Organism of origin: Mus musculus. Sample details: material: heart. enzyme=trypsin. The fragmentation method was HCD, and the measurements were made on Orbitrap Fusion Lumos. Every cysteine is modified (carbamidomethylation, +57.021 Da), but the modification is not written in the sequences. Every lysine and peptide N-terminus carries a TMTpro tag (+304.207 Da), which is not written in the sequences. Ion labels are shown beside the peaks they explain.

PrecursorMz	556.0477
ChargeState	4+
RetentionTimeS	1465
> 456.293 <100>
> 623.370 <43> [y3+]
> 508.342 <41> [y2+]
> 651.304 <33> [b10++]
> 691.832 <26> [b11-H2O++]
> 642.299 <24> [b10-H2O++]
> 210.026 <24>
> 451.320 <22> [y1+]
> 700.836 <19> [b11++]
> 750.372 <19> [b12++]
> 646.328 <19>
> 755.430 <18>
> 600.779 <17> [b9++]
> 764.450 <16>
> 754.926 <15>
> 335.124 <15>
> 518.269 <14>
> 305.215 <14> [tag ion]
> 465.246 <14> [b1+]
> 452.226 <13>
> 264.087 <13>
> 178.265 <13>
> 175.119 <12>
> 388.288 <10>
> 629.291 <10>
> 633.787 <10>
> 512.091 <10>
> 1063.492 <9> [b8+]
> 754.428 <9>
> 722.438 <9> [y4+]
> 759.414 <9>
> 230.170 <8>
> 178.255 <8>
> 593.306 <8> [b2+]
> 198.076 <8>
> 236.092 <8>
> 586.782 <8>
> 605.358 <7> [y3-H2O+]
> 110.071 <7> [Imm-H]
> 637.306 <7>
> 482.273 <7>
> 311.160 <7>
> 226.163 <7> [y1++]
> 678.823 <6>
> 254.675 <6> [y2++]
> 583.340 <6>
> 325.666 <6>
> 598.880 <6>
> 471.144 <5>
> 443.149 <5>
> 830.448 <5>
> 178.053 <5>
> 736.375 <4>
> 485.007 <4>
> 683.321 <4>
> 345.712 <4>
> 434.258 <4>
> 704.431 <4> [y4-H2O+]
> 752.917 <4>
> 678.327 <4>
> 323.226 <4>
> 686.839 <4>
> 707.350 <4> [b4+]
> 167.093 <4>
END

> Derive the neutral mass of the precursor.
First m/z − 1.00728, then × 4: 2220.162 Da.

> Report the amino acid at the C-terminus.
The residue is lysine (K).

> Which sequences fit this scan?
CQGGNNAGHTVVVDGK
Estimated probability: 99%